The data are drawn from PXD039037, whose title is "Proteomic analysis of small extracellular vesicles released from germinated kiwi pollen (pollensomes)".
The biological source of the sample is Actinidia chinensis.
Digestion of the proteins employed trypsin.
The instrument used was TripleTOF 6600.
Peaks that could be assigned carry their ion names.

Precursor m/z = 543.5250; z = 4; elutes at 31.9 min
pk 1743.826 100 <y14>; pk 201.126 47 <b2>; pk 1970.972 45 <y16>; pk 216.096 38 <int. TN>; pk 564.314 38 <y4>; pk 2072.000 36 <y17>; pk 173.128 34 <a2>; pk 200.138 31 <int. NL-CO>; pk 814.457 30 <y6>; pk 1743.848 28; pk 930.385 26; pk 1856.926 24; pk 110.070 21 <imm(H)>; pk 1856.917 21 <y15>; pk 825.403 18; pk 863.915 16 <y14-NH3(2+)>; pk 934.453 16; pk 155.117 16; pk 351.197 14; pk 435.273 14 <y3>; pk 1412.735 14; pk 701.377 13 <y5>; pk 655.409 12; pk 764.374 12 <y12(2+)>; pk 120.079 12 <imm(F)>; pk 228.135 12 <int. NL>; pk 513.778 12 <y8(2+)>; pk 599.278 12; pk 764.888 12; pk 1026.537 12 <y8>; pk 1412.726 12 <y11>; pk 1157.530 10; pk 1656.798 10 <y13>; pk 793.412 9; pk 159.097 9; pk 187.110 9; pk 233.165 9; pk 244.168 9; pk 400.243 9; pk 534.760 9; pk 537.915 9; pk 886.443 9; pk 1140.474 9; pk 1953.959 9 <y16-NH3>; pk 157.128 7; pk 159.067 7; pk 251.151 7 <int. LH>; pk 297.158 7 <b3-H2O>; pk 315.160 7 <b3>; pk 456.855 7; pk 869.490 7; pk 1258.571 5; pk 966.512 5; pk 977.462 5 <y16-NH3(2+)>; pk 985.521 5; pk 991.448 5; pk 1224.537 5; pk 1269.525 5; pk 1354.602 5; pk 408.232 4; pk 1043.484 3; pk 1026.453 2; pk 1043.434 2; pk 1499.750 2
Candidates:
* VTNLSEDTREPDLHELFR [0.99]
Modifications: none | Calculated monoisotopic mass: 2170.0655 Da | Mass error: +2.5 ppm | Share of listed intensity explained: 62% | Bonds covered: 12 of 17 | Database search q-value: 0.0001 | Species: Actinidia chinensis | Observed mass: 2170.071 Da